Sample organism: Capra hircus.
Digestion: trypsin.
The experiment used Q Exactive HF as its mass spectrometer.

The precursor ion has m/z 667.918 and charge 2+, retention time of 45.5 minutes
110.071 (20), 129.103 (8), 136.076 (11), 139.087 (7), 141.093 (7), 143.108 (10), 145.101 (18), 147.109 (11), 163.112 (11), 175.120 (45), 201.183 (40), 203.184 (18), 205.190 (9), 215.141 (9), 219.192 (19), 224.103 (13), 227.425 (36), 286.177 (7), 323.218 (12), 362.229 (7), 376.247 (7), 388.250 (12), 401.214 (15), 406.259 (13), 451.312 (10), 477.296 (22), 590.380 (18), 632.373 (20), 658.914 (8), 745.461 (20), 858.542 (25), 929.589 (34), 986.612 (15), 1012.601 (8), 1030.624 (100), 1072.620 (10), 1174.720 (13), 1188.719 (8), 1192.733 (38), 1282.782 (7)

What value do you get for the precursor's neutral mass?
In daltons, 1333.821, from (m/z − 1.00728) × 2.

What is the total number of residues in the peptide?
Length: 10 residues.

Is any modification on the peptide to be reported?
Yes, list an iTRAQ 8-plex tag on the N-terminus.

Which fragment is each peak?
mz,ion
175.120,y1
929.589,y9
858.542,y8
477.296,b2
745.461,y7
632.373,y6
590.380,b3
401.214,y4-NH3
986.612,b7-H2O
406.259,b1
658.914,prec-H2O 2+

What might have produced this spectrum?
(itraq8)-TAILTISGVR
Probability correct: 0.99
Alternative assignments: none in contention